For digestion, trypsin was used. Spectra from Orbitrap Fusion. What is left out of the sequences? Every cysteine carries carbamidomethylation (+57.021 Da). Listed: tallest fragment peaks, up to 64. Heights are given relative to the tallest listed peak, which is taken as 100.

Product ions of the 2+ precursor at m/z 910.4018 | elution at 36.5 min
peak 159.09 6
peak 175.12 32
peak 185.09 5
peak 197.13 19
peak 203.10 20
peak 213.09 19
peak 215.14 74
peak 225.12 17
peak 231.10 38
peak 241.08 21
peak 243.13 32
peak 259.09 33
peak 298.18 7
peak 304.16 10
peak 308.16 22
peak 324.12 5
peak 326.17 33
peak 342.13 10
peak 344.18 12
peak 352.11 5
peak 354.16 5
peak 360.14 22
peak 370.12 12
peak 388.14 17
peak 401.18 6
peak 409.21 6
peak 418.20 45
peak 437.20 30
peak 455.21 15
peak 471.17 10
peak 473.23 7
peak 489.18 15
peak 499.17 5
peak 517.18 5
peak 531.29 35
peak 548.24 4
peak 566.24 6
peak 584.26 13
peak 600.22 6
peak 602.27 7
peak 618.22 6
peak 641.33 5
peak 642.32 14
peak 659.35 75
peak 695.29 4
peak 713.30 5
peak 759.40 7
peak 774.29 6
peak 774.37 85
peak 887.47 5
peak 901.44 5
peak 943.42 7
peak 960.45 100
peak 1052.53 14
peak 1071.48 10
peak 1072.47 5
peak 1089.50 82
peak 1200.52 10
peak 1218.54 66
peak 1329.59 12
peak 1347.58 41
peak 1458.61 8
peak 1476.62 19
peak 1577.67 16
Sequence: Q[+0.9840]LTEEEEWDQLNER [high]
Modifications: deamidation on Q1 | Elemental formula: C76H114N20O32 | Theoretical neutral mass: 1818.7908 Da | Precursor error: -1.0 ppm | Share of listed intensity explained: 85% | Bond coverage: 12 of 13 | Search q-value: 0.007 | Order not fixed by the main ion series: Q1-L2
Identified fragments:
159.09 → immonium W
175.12 → y(1)
203.10 → TE-CO internal
213.09 → TE-H2O internal
215.14 → a(2)
225.12 → b(2)-H2O
231.10 → TE internal
241.08 → EE-H2O internal
243.13 → b(2)
259.09 → EE internal
304.16 → y(2)
326.17 → b(3)-H2O
342.13 → TEE-H2O internal
344.18 → b(3)
360.14 → TEE internal
370.12 → EEE-H2O internal
388.14 → EEE internal
401.18 → y(3)-NH3
418.20 → y(3)
455.21 → b(4)-H2O
473.23 → b(4)
489.18 → TEEE internal
517.18 → EEEE internal
531.29 → y(4)
584.26 → b(5)-H2O
602.27 → b(5)
641.33 → y(5)-H2O
642.32 → y(5)-NH3
659.35 → y(5)
713.30 → b(6)-H2O
774.37 → y(6)
943.42 → y(7)-NH3
960.45 → y(7)
1071.48 → y(8)-H2O
1072.47 → y(8)-NH3
1089.50 → y(8)
1200.52 → y(9)-H2O
1218.54 → y(9)
1347.58 → y(10)
1458.61 → y(11)-H2O
1476.62 → y(11)
1577.67 → y(12)